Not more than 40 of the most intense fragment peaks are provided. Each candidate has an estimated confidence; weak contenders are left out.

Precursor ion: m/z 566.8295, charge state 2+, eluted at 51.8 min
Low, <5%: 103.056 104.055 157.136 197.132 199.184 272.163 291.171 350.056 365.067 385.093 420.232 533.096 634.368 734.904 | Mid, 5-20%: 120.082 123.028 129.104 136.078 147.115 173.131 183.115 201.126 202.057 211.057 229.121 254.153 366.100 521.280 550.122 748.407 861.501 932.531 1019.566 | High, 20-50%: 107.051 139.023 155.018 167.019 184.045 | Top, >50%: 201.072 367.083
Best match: LSAINITSWK, secure
Modified residues: none; Formula: C52H85N13O15; Calculated mass: 1131.6288 Da; Mass error: +13.8 ppm; Source protein: Peptidase U32 (yrrN, A0A1D2L7X8); Location: 232-241; Species: Brochothrix thermosphacta
Annotation: [(129.104, "y1-H2O+"), (147.115, "y1+"), (173.131, "a2+"), (183.115, "b2-H2O+"), (201.126, "b2+"), (254.153, "b3-H2O+"), (272.163, "b3+"), (420.232, "y3+"), (521.280, "y4+"), (634.368, "y5+"), (748.407, "y6+"), (861.501, "y7+"), (932.531, "y8+"), (1019.566, "y9+")]

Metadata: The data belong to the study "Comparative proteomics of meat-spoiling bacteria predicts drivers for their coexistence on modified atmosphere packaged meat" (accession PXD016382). Conditions of this sample: material: bacterial cells; medium: meat simulation medium; time: exponential growth phase. The enzyme used for digestion was trypsin. Fragment spectra were generated by HCD and measured on Q Exactive HF-X.